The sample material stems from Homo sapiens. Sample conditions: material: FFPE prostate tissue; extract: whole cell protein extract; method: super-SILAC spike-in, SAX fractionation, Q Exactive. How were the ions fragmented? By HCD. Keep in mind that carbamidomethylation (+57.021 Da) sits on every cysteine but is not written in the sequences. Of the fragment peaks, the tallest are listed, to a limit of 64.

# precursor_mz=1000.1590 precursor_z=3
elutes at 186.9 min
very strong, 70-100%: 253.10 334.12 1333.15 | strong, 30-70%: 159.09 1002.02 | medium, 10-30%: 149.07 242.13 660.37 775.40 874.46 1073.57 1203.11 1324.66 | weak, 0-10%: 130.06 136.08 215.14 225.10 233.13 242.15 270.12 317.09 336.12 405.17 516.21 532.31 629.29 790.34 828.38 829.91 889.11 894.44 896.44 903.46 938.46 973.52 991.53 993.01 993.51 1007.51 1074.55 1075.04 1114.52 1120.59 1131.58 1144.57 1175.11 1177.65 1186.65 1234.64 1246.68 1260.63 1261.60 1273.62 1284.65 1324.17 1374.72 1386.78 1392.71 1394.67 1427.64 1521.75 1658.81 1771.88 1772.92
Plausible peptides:
#1 WM(+15.99)PYGSLYNVLHEGTNFVVDQSQAVK (confidence 0.99)
Mods: oxidation on M2; Elemental formula: C136H200N34O41S; Monoisotopic mass: 2997.4331 Da; Mass error: +7.4 ppm; Matched intensity: 52%; Cleavages seen: 16 of 25; Source protein: Scaffold protein ILK (ILK, Q13418); Taxon: Homo sapiens; Neutral mass: 2997.455 Da; Residues whose order the peaks leave open: W1-M2, G5-L7, N9-V10, G14-T15, S22-K26
Fragment assignments: 532.31 -> y5+; 660.37 -> y6+ +Q; 775.40 -> y7+ +D; 874.46 -> y8+ +V; 973.52 -> y9+ +V; 1120.59 -> y10+ +F; 1234.64 -> y11+ +N; 1392.71 -> y13+ +GT; 1521.75 -> y14+ +E; 1658.81 -> y15+ +H; 829.91 -> y15++; 1771.88 -> y16+ +L; 993.01 -> y18++ +NV; 1074.55 -> y19++ +Y; 1203.11 -> y22++ +GSL; 1284.65 -> y23++ +Y; 1333.15 -> y24++ +P; 889.11 -> y24+++; 334.12 -> b2+ +WM(+15.99); 1374.72 -> y13-H2O+; 1324.17 -> y24-H2O++; 1324.66 -> y24-NH3++; 270.12 -> b2-CH4SO+; 405.17 -> internal-PYGS; 136.08 -> imm(Y); 159.09 -> imm(W); 993.51 -> y18++ iso1